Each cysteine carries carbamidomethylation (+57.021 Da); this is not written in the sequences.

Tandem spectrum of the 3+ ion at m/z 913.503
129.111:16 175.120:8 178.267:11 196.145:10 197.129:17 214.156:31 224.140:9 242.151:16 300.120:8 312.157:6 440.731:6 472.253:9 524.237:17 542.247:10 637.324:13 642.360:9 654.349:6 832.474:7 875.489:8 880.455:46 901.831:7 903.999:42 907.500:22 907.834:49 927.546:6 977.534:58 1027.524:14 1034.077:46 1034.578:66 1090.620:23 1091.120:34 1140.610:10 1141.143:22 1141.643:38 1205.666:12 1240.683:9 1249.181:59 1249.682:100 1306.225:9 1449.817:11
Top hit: QLSETLLFGSGRPLVLFPATSVYSR
Estimated probability: 99%
Modified residues: none
Molecular formula: C126H200N32O36
Bonds covered: 13 of 24
Residues whose order the peaks leave open: Q1-L2, S10-R12, P13-V15, P18-S24
Identified fragments: 1249.682: y23(2+) M+1, 1034.578: y19(2+) M+1, 1249.181: y23(2+), 977.534: y18(2+), 907.834: p-17(3+), 1034.077: y19(2+), 880.455: y8, 903.999: y17(2+), 1141.643: y21(2+) M+1, 1091.120: y20(2+) M+1, 214.156: a2, 1090.620: y20(2+), 907.500: p-18(3+), 1141.143: y21(2+), 242.151: b2, 1027.524: y9, 1205.666: y22(2+), 1449.817: y13, 542.247: b5-17, 1140.610: y10, 224.140: b2-18, 175.120: y1, 875.489: y16(2+), 312.157: b3-17, 654.349: b6-18, 440.731: y8(2+)

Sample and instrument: The sample was prepared from Rhizobium etli CFN 42. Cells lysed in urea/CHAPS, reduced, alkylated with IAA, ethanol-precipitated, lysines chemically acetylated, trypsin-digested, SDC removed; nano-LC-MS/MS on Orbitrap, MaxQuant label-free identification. Recorded for this sample: strain: CFN42; material: free-living cells; setting: free-living culture; time: 6 h growth; medium: minimal medium with ammonium chloride and succinate. Enzyme: trypsin. The measurements used LTQ as the mass spectrometer and HCD for fragmentation.